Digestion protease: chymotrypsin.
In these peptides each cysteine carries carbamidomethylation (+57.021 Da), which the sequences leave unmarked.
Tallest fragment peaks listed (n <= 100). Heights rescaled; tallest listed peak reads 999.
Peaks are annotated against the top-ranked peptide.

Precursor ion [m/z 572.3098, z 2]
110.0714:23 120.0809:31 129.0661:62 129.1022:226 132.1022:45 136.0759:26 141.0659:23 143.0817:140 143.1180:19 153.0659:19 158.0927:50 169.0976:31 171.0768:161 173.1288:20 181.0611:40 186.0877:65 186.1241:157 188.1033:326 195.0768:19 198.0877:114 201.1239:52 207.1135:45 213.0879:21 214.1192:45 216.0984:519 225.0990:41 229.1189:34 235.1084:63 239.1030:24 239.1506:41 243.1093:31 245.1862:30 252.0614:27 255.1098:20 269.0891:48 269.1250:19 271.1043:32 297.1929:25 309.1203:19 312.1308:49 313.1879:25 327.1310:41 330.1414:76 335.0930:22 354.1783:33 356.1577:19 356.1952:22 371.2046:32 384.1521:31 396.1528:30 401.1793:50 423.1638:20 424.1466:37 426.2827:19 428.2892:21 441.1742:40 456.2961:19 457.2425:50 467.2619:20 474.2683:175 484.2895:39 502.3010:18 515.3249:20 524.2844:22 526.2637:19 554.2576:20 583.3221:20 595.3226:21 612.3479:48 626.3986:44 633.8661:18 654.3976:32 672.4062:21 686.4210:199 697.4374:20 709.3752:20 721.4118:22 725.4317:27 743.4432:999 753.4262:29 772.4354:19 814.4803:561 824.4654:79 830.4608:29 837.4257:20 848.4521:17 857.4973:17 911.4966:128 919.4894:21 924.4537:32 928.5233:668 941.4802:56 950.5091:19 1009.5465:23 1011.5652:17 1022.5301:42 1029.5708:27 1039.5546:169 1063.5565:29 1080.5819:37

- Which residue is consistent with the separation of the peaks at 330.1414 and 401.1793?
  The gap amounts to 71.0379; the matching residue is alanine (A) at residue mass 71.0371.

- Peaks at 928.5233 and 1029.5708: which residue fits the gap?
  The residue mass of threonine (T) is 101.0477, which matches the gap of 101.0475.

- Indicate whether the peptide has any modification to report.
  No reportable modification.

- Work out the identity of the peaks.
  * 129.0661 = int. AG
* 158.0927 = int. NA-28
* 186.0877 = int. NA
* 188.1033 = a2
* 198.0877 = b2-18
* 201.1239 = int. DL-28
* 216.0984 = b2
* 229.1189 = int. DL
* 243.1093 = int. NAG
* 312.1308 = b3-18
* 330.1414 = b3
* 356.1952 = int. NAGI
* 371.2046 = int. VRD
* 384.1521 = b4-17
* 401.1793 = b4
* 426.2827 = int. GIVR
* 441.1742 = b5-17
* 457.2425 = y4-17
* 474.2683 = y4
* 484.2895 = int. IVRD
* 554.2576 = b6-17
* 686.4210 = y6
* 725.4317 = y7-18
* 743.4432 = y7
* 814.4803 = y8
* 911.4966 = y9-17
* 924.4537 = b9-17
* 928.5233 = y9
* 941.4802 = b9
* 1011.5652 = y10-18
* 1029.5708 = y10

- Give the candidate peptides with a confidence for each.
  NTNAGIVRDLA (prob. 99%)

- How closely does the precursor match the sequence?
  m/z calculated: 572.3095. Resulting error: +0.6 ppm.

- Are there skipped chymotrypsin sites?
  1, on the C-terminal side of L10.

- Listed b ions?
  b2, b3, b4 and b9.